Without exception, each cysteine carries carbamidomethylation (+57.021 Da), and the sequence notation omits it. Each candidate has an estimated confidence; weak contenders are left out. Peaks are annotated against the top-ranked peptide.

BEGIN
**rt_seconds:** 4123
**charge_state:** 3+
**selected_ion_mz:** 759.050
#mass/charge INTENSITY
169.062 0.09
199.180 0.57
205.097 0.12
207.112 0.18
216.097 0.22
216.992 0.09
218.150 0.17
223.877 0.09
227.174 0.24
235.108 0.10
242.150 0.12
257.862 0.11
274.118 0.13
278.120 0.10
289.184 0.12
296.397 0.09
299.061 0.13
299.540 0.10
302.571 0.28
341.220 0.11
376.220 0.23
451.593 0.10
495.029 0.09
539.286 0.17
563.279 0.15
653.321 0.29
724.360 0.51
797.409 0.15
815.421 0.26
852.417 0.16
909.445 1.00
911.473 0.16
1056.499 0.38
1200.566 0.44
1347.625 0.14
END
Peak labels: 199.180 [a2] | 205.097 [internal FG] | 207.112 [internal SF-CO] | 216.097 [internal NT] | 218.150 [y2] | 227.174 [b2] | 235.108 [internal SF] | 242.150 [internal AGL] | 289.184 [y3] | 341.220 [b3] | 376.220 [y4] | 539.286 [y5] | 563.279 [y11-H2O²⁺] | 653.321 [y6] | 724.360 [y7] | 797.409 [b9-H2O] | 815.421 [b9] | 852.417 [y8] | 909.445 [y9] | 911.473 [b10-NH3] | 1056.499 [y10] | 1200.566 [y12] | 1347.625 [y13]
What it could be:
* IINTASSAGLFGSFGQANYSAAK | very strong
PTMs: none | Molecular formula: C101H155N27O33 | Intensity explained: 81% | Protein match: Peroxisomal hydratase-dehydrogenase-epimerase (ASPBRDRAFT_36029, A0A1L9UYQ0) | Residues: 145-167 | Species: Aspergillus brasiliensis | Residues whose order the peaks leave open: T4-G9, G12-S13, A22-K23

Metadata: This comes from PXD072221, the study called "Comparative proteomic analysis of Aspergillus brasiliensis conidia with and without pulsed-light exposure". Source species: Aspergillus brasiliensis CBS 101740. Sample details: strain: CBS 101740; material: conidia; treatment: untreated control; dose: 0 J/cm2. Protein digestion was performed with trypsin. The peptides were measured on Q Exactive HF.